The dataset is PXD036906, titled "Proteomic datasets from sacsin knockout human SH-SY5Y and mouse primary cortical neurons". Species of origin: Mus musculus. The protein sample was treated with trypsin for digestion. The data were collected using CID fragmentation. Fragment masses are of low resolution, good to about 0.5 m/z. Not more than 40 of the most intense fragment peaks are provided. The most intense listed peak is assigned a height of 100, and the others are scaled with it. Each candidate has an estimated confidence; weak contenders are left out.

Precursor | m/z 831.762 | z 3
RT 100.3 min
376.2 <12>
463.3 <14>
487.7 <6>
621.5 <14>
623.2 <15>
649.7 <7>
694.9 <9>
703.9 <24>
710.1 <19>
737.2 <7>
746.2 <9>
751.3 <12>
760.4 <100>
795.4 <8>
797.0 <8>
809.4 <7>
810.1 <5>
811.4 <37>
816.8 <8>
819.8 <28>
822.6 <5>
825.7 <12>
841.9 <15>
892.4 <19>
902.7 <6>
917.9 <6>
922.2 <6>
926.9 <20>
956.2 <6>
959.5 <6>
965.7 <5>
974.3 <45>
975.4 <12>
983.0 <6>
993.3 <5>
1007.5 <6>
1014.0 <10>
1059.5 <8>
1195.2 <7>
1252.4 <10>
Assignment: [TMT6plex]-LALGSFFDDGPGIYTSC[Carbamidomethyl]SK[TMT6plex]
Match probability: 99%
Formula: C107[13C]8H175N23[15N]2O34S | Calculated mass: 2492.2663 Da | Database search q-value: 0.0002 | Residues whose order the peaks leave open: L1-D9, P11-G12
Peak identities: {"y1": 376.2, "y2": 463.3, "y3": 623.2, "y4": 710.1, "y5": 811.4, "y6": 974.3, "y6(2+)": 487.7, "y9(2+)": 621.5, "y10(2+)": 649.7, "b10": 1252.4, "b12(2+)": 703.9, "b13(2+)": 760.4, "b14(2+)": 841.9, "b15(2+)": 892.4, "b18(2+)": 1059.5, "y6-H2O": 956.2, "y14-H2O(2+)": 902.7, "b12-H2O(2+)": 694.9, "b13-H2O(2+)": 751.3, "b16-H2O(2+)": 926.9, "prec-H2O(3+)": 825.7, "y6+i": 975.4}